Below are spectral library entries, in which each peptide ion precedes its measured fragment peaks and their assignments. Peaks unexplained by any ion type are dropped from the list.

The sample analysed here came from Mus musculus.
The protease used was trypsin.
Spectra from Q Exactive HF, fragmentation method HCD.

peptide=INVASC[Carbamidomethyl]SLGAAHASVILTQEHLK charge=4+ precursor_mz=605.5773
110.072(67) (imm H)
129.103(47) (y1-18)
133.043(17) (imm C(cam))
147.113(11) (y1)
200.140(9) (a2)
211.108(26) (b2-17)
228.135(100) (b2)
260.198(10) (y2)
285.156(12) (internal NVA)
327.203(19) (b3)
397.256(15) (y3)
526.302(12) (y4)
654.357(10) (y5)
755.406(39) (y6)
868.488(24) (y7)
981.575(13) (y8)
982.576(15) (y8+i)
1167.672(11) (y10)
1238.712(11) (y11)
1239.712(17) (y11+i)
Probability correct: 0.99

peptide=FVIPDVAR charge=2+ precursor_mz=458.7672
120.081(100) (imm F)
158.093(3) (y1-17)
175.119(15) (y1)
185.093(2) (internal PD-28)
213.087(8) (internal PD)
219.150(37) (a2)
247.144(16) (b2)
279.156(3) (y5^2)
312.156(4) (internal PDV)
345.225(21) (y3)
540.278(2) (y5-17)
557.305(35) (y5)
670.390(11) (y6)
Probability correct: 0.90